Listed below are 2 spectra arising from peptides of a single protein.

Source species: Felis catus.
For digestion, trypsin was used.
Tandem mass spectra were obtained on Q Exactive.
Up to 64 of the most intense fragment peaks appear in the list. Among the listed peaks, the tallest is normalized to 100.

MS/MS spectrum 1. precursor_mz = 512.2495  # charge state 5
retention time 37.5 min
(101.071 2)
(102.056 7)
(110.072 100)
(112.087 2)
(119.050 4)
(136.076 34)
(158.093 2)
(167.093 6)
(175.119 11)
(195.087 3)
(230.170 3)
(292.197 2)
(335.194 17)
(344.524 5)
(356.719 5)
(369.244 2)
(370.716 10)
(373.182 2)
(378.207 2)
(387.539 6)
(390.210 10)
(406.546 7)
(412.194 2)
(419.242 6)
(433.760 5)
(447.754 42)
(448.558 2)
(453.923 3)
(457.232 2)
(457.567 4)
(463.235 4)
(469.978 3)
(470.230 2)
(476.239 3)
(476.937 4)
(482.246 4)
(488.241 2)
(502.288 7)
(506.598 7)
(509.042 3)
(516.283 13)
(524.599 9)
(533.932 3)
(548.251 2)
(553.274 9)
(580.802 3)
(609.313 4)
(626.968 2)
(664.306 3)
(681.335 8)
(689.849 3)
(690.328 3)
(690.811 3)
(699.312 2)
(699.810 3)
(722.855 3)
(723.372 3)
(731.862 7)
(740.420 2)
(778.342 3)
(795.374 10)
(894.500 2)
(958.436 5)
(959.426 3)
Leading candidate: (+229.16)-RPGAEPGHEGSTGHYNQYSQR
Conf.: 0.99
Peak assignments:
mz,ion
101.071,imm. Q
102.056,imm. E
110.072,imm. H
112.087,imm. R-NH3
136.076,imm. Y
158.093,y1-NH3
167.093,int. GH-CO
175.119,y1
195.087,int. GH
230.170,tag ion
344.524,b8+++
370.716,b5++
373.182,y3-NH3
387.539,b9+++
390.210,y3
406.546,b10+++
419.242,b6++
447.754,b7++
488.241,b13+++
516.283,b8++
533.932,b14+++
548.251,y8++
553.274,y4
580.802,b9++
609.313,b10++
664.306,y5-NH3
681.335,y5
699.312,y12++
699.810,y12++ isotope
722.855,b13-H2O++
731.862,b13++
740.420,b5
778.342,y6-NH3
795.374,y6
894.500,b7
958.436,y7

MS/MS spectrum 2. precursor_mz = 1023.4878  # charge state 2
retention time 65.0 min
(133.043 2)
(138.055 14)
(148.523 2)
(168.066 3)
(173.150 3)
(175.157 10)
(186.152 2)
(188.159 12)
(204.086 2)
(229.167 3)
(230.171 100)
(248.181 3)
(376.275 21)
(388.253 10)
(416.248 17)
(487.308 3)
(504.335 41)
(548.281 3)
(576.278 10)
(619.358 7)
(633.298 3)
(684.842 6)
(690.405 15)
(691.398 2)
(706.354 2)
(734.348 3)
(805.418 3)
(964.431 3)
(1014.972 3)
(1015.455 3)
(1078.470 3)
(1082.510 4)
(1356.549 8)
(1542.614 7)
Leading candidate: (+229.16)-WC(+57.02)GTTENYDADQK(+229.16)
Conf.: 0.99
Peak assignments:
mz,ion
133.043,imm. C(cam)
230.171,tag ion
376.275,y1
388.253,a1
416.248,b1
487.308,y2-NH3
504.335,y2
548.281,a2
576.278,b2
619.358,y3
633.298,b3
690.405,y4
706.354,a4
734.348,b4
805.418,y5
964.431,b6
1014.972,prec-NH3++
1078.470,b7
1082.510,y7
1356.549,b9
1542.614,b11

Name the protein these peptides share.
Fibronectin (FN1, A0ABI7ZUC0).